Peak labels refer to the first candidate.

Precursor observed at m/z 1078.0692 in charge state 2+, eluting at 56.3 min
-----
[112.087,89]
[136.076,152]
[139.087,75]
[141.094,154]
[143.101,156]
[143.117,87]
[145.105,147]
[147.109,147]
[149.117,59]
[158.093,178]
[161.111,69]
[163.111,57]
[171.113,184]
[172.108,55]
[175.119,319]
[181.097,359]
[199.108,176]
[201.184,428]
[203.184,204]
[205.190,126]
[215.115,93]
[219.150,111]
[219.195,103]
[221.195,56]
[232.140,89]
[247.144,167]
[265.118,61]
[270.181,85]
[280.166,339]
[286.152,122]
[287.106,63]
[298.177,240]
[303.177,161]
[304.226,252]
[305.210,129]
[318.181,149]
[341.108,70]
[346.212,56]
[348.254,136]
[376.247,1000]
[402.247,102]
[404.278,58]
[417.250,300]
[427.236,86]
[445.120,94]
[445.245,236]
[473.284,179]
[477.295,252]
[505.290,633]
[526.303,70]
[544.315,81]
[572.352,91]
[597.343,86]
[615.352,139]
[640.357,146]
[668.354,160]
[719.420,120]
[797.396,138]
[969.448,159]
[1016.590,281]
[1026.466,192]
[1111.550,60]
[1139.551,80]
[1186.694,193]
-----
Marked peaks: b1 (376.247), b2 (505.290), internal-PT-18 (181.097), internal-PTV-18 (280.166), y1 (175.119), internal-VFVA (417.250), y10 (1016.590), a2 (477.295), internal-PTV (298.177), internal-PTVF (445.245), y12 (1186.694), b7 (1026.466), internal-GI (171.113), y5 (473.284), y1-17 (158.093), internal-PT (199.108), internal-VF (247.144), y3 (303.177), b3 (668.354), b6 (969.448), immonium Y (136.076), internal-FVA (318.181), a3 (640.357), internal-PTVFVA (615.352), b4 (797.396), a1 (348.254), intact tag (305.210), y3-17 (286.152), y7 (719.420), internal-VF-28 (219.150), y4 (402.247), y2-17 (215.115), y6 (572.352), y2 (232.140), immonium R-17 (112.087), internal-GI-28 (143.117), internal-VAV (270.181), internal-PTVFV (544.315), b8 (1139.551), a8 (1111.550), internal-VFV (346.212)
Match: (+304.21)-AEYEGDGIPTVFVAVAGR (confidence 99%)
Elemental formula: C90[13C]7H151N24[15N]O30; Mass error: -1.2 ppm; Explained intensity: 75%; Backbone bonds with an ion: 14 of 17; Stretches of unproven order: G5-D6, P9-V11

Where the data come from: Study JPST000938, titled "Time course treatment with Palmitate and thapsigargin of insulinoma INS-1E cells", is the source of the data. This sample is of Rattus rattus origin. Recorded for this sample: material: INS-1E insulinoma cells; strain: INS-1E. Digestion: trypsin. Fragmentation: HCD; instrument: LTQ Orbitrap Velos.